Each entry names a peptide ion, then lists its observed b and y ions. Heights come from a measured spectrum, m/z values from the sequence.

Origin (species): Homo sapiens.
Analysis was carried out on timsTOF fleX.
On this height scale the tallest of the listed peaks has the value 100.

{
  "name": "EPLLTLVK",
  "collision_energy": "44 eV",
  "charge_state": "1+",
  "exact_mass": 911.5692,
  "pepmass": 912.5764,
  "m_z": [340.187,359.265,453.271,460.313,554.318,573.397,667.403,686.481,766.471,783.534],
  "RelativeIntensity": [52.8,43.4,57.6,50.9,100.0,10.4,30.2,41.5,86.8,23.6],
  "label": ["b3","y3","b4","y4","b5","y5","b6","y6","b7","y7"]
}

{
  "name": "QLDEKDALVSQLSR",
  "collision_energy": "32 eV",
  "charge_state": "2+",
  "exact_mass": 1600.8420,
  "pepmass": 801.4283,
  "m_z": [503.294,590.326,614.314,689.394,800.378,802.478,873.515,988.542,1012.531,1360.707],
  "RelativeIntensity": [100.0,48.4,52.6,53.7,83.2,53.7,71.6,68.4,38.9,9.5],
  "label": ["y4","y5","b5","y6","b7","y7","y8","y9","b9","y12"]
}

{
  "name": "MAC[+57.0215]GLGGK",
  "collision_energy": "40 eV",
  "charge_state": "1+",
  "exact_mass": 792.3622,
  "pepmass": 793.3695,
  "m_z": [261.156,363.116,420.137,431.261,533.221,590.242,591.292,662.329],
  "RelativeIntensity": [64.4,44.2,100.0,69.2,58.6,62.5,45.2,46.1],
  "label": ["y3","b3","b4","y5","b5","b6","y6","y7"]
}

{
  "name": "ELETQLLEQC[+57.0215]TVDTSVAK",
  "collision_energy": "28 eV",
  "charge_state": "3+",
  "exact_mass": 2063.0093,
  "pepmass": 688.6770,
  "m_z": [404.250,410.724,490.740,554.769,601.283,619.290,620.325,675.832,714.367,719.393,732.374,796.403,820.441,827.451,911.449,956.494,980.472,1084.552,1108.530,1237.573],
  "RelativeIntensity": [67.2,64.1,69.5,100.0,42.2,60.9,50.0,40.6,68.0,31.2,47.7,69.5,32.0,28.9,56.2,26.6,51.6,25.0,22.7,14.1],
  "label": ["y4","y8(2+)","y9(2+)","y10(2+)","b5","y11(2+)","y6","y12(2+)","b6","y7","y13(2+)","y14(2+)","y8","b7","y16(2+)","b8","y9","b9","y10","y11"]
}

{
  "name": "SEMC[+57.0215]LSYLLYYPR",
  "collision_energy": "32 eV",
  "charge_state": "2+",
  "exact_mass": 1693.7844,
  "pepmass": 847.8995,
  "m_z": [272.172,348.122,435.235,598.298,621.237,708.269,711.382,824.466,984.417,987.530,1074.562,1097.501,1187.646,1260.564,1347.677],
  "RelativeIntensity": [49.2,31.8,76.5,100.0,16.7,56.8,62.9,52.3,30.3,34.8,23.5,53.0,16.7,62.9,36.4],
  "label": ["y2","b3","y3","y4","b5","b6","y5","y6","b8","y7","y8","b9","y9","b10","y10"]
}

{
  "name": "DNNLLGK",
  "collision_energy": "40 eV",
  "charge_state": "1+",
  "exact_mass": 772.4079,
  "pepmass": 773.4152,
  "m_z": [230.077,317.218,344.120,430.302,457.204,544.345,570.288,627.310,658.388],
  "RelativeIntensity": [33.8,66.2,31.8,15.9,100.0,43.0,31.8,37.1,11.9],
  "label": ["b2","y3","b3","y4","b4","y5","b5","b6","y6"]
}

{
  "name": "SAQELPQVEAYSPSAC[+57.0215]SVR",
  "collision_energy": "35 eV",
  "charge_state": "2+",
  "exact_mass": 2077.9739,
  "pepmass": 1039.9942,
  "m_z": [416.178,529.262,626.314,776.372,863.404,982.484,1053.521,1097.504,1216.584,1550.727],
  "RelativeIntensity": [66.2,60.0,83.1,69.2,100.0,72.3,96.9,78.5,80.0,13.8],
  "label": ["b4","b5","b6","y7","y8","b9","b10","y10","b11","y14"]
}

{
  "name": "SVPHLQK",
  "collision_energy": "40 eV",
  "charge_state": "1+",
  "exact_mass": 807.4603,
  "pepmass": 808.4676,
  "m_z": [388.255,421.219,525.314,534.303,622.367,662.362],
  "RelativeIntensity": [17.7,27.1,18.6,20.9,100.0,28.0],
  "label": ["y3","b4","y4","b5","y5","b6"]
}

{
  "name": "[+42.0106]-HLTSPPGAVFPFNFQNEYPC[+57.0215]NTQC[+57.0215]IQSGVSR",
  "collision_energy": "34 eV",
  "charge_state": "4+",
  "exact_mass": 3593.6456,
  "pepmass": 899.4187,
  "m_z": [705.317,835.375,898.941,899.896,902.473,1034.505,1151.502,1249.595],
  "RelativeIntensity": [30.3,54.9,86.9,100.0,42.6,33.6,54.9,41.8],
  "label": ["y12(2+)","y14(2+)","b16(2+)","y15(2+)","b9","y9","y19(2+)","y11"]
}

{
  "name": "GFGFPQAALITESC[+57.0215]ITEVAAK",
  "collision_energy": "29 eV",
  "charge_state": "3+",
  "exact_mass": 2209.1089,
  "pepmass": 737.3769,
  "m_z": [262.119,289.187,388.255,409.187,446.234,517.298,554.271,604.795,618.346,634.298,661.337,705.336,717.879,731.430,753.398,776.373,889.457,891.460,901.472,978.492,1002.541,1003.517,1103.588,1107.535,1208.583,1232.631,1319.663],
  "RelativeIntensity": [41.7,19.7,59.9,17.3,94.5,33.1,40.2,56.7,100.0,10.2,70.8,39.4,77.1,53.6,70.8,44.1,30.7,66.2,88.2,39.4,38.6,44.1,18.9,40.9,48.0,36.2,17.3],
  "label": ["b3","y3","y4","b4","y8(2+)","y5","y10(2+)","y11(2+)","y6","b6","y12(2+)","b7","y13(2+)","y7","y14(2+)","b8","b9","y8","y17(2+)","y9","b10","y19(2+)","b11","y10","y11","b12","b13"]
}

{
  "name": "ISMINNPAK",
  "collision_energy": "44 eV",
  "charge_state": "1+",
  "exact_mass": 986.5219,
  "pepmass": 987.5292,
  "m_z": [315.203,332.164,429.246,559.291,673.334,841.424],
  "RelativeIntensity": [66.3,70.0,45.0,86.2,100.0,55.0],
  "label": ["y3","b3","y4","b5","b6","b8"]
}

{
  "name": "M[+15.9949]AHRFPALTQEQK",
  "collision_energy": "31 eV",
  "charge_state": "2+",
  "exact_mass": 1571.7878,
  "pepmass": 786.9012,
  "m_z": [633.320,746.404,756.361,817.441,827.398,940.482],
  "RelativeIntensity": [65.6,100.0,64.6,38.5,72.9,50.0],
  "label": ["y5","y6","b6","y7","b7","b8"]
}

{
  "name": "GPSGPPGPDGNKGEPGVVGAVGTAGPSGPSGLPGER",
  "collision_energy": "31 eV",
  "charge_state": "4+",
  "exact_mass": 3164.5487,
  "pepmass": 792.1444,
  "m_z": [435.227,458.236,527.270,531.254,550.262,555.781,571.320,624.286,628.341,670.334,715.373,762.342,783.897,800.392,812.426,864.421,869.448,913.955,956.480,1028.508,1053.532,1057.019,1110.554,1149.062,1298.125],
  "RelativeIntensity": [40.1,39.5,96.0,29.0,34.9,55.3,49.3,49.3,42.8,48.7,13.2,44.1,69.7,23.0,100.0,29.0,18.4,37.5,13.8,65.8,32.9,54.6,19.7,81.6,46.7],
  "label": ["y9(2+)","y4","y11(2+)","b12(2+)","b7","y12(2+)","y5","b14(2+)","y6","y15(2+)","y7","b9","y18(2+)","b18(2+)","y8","b20(2+)","y9","b21(2+)","y10","b24(2+)","y11","b25(2+)","y12","b27(2+)","b31(2+)"]
}